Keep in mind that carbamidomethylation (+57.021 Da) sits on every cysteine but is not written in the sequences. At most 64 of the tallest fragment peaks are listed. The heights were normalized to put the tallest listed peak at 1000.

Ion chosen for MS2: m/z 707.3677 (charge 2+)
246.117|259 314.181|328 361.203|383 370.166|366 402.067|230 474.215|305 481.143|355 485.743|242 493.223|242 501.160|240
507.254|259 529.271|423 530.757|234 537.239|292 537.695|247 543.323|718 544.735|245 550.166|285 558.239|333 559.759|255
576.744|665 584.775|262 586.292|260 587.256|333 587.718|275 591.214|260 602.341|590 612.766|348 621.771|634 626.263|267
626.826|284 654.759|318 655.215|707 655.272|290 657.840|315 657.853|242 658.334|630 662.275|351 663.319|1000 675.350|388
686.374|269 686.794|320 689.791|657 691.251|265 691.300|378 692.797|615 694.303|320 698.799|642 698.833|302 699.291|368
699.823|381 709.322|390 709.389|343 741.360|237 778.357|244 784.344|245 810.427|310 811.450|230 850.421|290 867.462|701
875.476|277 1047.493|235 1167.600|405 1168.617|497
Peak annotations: 361.203 -> y3 +DVK, 602.341 -> y5 +LQ, 867.462 -> y7 +QH, 1167.600 -> y10 +NSV, 657.840 -> y11 2+ +F, 675.350 -> b6, 584.775 -> b10 2+, 850.421 -> y7-NH3, 529.271 -> b5-H2O
Potential peptides:
1) VFNSVQHLQDVK (prob. 55%)
Neutral mass: 1412.721 Da

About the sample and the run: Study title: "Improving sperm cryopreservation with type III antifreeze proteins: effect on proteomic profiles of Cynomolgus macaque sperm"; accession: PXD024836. The sample: organism: Macaca fascicularis; material: sperm. The protease used was trypsin. The measurements were made on timsTOF Pro.